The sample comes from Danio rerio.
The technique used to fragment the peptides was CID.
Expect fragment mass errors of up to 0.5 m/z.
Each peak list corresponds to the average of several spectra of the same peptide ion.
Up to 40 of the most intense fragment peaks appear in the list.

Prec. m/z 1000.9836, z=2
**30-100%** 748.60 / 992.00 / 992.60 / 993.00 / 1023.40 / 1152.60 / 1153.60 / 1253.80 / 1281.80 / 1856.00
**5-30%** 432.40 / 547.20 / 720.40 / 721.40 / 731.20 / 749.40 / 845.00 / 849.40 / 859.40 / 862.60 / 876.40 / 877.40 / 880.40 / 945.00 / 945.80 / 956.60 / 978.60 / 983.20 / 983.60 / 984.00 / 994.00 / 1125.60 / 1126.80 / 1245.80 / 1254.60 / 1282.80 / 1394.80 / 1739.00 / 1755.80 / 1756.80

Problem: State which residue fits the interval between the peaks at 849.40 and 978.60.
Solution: A residue mass of 129.04, that of glutamate (E), matches the observed gap of 129.20.

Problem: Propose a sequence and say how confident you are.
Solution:
- LFQAFLEEFQNSDGEVK, secure, 99%

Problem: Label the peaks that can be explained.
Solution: y4 432.40 | y5 547.20 | y7 748.60 | y8 876.40 | y9 1023.40 | y10 1152.60 | y11 1281.80 | y12 1394.80 | b6 720.40 | b7 849.40 | b8 978.60 | b9 1125.60 | b10 1253.80 | b15 1755.80 | y8-NH3 859.40 | b15-NH3 1739.00 | precursor-H2O++ 992.00 | y7 isotope 749.40 | y11 isotope 1282.80 | b15 isotope 1756.80

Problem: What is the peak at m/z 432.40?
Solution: m/z 432.40, ion y4, the last 4 residues (GEVK), charge 1+.

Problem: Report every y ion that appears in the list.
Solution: y4, y5, y7, y8, y9, y10, y11 and y12.

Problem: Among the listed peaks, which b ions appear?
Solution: b6, b7, b8, b9, b10 and b15.